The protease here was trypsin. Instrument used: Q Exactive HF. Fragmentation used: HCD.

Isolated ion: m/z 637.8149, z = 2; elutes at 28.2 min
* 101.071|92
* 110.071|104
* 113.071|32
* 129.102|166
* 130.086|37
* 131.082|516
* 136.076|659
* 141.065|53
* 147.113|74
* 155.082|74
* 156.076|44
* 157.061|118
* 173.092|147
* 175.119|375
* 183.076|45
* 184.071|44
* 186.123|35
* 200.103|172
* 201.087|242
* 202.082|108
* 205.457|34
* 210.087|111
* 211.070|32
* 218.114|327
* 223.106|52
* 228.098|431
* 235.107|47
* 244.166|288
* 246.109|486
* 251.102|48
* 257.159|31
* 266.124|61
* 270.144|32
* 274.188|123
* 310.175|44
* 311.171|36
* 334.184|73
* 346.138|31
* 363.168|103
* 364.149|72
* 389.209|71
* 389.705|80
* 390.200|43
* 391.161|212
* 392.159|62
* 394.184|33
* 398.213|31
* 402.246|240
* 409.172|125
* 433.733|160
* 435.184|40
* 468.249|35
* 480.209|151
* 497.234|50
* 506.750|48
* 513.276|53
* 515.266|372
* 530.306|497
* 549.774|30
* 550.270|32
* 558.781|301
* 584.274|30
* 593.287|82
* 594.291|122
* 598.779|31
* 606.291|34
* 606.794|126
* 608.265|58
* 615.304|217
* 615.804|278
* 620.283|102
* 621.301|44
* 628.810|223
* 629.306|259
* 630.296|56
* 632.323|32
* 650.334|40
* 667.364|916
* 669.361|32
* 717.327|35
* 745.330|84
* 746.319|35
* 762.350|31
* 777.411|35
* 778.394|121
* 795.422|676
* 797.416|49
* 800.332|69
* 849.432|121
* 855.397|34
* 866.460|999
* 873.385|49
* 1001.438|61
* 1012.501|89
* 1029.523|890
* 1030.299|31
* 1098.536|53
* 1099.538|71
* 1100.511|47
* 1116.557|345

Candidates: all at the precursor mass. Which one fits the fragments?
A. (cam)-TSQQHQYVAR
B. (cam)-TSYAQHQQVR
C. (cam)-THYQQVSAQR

Answer: B
Matching the b and y ions to the spectrum gives 7 for A, 22 for B and 4 for C.

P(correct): 90%
Matched peaks: imm. Q 101.071, imm. H 110.071, a1 131.082, imm. Y 136.076, y1 175.119, int AQ 200.103, a2 218.114, int SY-CO 223.106, b2-H2O 228.098, int YA 235.107, b2 246.109, int SY 251.102, y2-NH3 257.159, int QH 266.124, y2 274.188, y5 2+ 334.184, int YAQ 363.168, y6-NH3 2+ 389.705, b3-H2O 391.161, int QHQ 394.184, y6 2+ 398.213, y3 402.246, b3 409.172, y7 2+ 433.733, b4 480.209, y8-NH3 2+ 506.750, y4-NH3 513.276, y8 2+ 515.266, y4 530.306, y9-H2O 2+ 549.774, y9-NH3 2+ 550.270, y9 2+ 558.781, b5 608.265, prec-H2O 2+ 628.810, prec-NH3 2+ 629.306, y5-NH3 650.334, y5 667.364, a6 717.327, b6 745.330, y6-NH3 778.394, y6 795.422, y7-NH3 849.432, y7 866.460, b7 873.385, b8 1001.438, y8-NH3 1012.501, y8 1029.523, y9-H2O 1098.536, y9-NH3 1099.538, b9 1100.511, y9 1116.557